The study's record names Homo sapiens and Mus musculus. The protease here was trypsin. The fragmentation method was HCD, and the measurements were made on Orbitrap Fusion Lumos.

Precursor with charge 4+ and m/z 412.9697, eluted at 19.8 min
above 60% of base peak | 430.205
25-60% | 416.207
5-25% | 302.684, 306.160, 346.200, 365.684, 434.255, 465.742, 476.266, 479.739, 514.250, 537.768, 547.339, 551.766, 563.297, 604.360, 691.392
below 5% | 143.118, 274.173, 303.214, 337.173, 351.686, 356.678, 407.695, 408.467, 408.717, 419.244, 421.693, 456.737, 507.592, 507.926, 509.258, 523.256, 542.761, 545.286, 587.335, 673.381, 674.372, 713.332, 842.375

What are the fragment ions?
{"y2": 303.214, "y3": 434.255, "y4": 547.339, "y4(2+)": 274.173, "y5": 604.360, "y5(2+)": 302.684, "y6": 691.392, "y6(2+)": 346.200, "b6(2+)": 337.173, "b7(2+)": 365.684, "b8(2+)": 430.205, "b9(2+)": 479.739, "b10(2+)": 523.256, "b11(2+)": 551.766, "y5-17": 587.335, "y6-18": 673.381, "y6-17": 674.372, "b7-17": 713.332, "b7-18(2+)": 356.678, "b8-17": 842.375, "b8-17(2+)": 421.693, "b10-18(2+)": 514.250, "b11-18(2+)": 542.761, "precursor-18(4+)": 408.467, "precursor-17(4+)": 408.717}

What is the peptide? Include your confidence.
RSRSGEGEVSGLMRK
Assignment confidence: 0.99

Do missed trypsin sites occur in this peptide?
Yes: after R1, R3 and R14 (3 in all).

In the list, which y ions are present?
y2, y3, y4, y5 and y6.

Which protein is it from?
Transcription intermediary factor 1-beta (TRIM28, Q13263, Homo sapiens), residues 470 to 484.